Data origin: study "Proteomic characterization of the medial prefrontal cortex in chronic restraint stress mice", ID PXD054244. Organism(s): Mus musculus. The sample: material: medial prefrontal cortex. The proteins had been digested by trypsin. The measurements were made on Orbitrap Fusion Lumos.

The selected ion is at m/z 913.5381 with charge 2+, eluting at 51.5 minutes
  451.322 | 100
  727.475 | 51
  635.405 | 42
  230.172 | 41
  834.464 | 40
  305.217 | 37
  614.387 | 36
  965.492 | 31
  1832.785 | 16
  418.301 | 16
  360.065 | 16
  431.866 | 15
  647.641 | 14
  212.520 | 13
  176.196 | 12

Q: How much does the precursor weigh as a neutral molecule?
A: The expression (m/z − 1.00728) × 2 evaluates to 1825.062 Da.

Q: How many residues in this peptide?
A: 11 residues long.

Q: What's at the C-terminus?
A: K (lysine).

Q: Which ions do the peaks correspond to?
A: 451.32 = y1 +K[TMTpro]; 635.41 = y3 +PS; 418.30 = b1 +[TMTpro]-L; 834.46 = b5; 965.49 = b6 +M; 305.22 = cleaved tag

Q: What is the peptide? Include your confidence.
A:
1. [TMTpro]-LDSVDMLLPSK[TMTpro] (99%)

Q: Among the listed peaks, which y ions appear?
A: y1 and y3.

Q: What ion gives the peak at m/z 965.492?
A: m/z 965.492 is identified as b6, representing the first 6 residues (LDSVDM), charge 1+.

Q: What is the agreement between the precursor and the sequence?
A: From the calculated m/z, 913.5331, an error of +5.5 ppm follows.

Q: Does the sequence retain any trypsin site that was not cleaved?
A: None present.